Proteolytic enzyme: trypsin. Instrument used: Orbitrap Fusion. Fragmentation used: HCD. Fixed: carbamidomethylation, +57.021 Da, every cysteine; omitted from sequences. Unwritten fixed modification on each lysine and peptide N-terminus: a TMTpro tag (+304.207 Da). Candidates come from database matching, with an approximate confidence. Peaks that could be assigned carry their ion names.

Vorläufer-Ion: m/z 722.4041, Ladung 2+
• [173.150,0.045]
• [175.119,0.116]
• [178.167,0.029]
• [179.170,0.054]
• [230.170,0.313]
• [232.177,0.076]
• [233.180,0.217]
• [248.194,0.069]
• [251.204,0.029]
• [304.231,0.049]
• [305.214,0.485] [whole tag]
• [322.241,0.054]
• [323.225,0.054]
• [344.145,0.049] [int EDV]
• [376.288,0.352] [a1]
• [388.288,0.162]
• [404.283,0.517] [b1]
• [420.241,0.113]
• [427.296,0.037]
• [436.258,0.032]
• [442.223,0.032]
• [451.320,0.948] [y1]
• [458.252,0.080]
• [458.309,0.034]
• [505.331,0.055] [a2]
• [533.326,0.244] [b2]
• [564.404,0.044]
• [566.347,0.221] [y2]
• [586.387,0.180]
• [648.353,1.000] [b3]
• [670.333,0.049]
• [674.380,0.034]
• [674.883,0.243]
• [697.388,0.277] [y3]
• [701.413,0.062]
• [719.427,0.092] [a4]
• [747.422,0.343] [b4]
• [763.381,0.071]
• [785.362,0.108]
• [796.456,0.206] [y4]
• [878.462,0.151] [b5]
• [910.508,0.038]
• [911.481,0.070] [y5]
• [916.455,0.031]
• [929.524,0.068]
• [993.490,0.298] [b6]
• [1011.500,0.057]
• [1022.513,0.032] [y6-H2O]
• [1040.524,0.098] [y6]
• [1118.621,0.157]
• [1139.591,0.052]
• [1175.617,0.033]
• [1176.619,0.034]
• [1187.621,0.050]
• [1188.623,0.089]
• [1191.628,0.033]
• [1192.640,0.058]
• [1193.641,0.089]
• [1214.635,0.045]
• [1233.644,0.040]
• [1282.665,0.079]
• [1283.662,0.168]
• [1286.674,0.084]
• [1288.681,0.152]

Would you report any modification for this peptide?
No.

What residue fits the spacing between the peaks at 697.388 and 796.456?
Delta = 99.068; match: valine (V) (residue mass 99.068).

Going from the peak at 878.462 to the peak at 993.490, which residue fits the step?
The observed gap, 115.028, agrees with the residue mass of aspartate (D), 115.027.

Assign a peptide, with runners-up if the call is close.
VEDVMDK
Certainty: high, 98%

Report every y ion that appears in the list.
y1, y2, y3, y4, y5 and y6.

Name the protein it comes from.
Phosphatidylinositol-3,4,5-trisphosphate-dependent Rac exchange factor 2 (Prex2, A0ABK0L6V7), residues 780 to 786; it is shared, with other genes numbering 1.

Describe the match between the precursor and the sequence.
The deviation from the calculated m/z of 722.4041 is 0.0 ppm.